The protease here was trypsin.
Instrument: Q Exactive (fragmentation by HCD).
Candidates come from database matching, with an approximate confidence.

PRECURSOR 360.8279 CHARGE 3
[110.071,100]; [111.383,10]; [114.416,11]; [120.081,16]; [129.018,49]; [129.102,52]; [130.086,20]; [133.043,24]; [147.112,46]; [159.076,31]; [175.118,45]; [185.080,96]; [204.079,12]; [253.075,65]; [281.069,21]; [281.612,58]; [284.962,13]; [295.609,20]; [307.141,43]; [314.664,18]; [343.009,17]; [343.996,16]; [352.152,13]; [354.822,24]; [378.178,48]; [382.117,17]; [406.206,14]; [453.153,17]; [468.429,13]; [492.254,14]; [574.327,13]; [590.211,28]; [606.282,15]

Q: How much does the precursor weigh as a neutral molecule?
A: Evaluating 3 × (m/z − 1.00728) gives 1079.462 Da.

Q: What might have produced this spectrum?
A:
#1 (+42.01)-MASEELAC(+57.02)K (0.99)

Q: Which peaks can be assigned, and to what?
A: y(1)-H2O 129.102, y(1)-NH3 130.086, imm(C(cam)) 133.043, y(1) 147.112, y(2) 307.141, parent-H2O+++ 354.822, y(3) 378.178, b(5) 590.211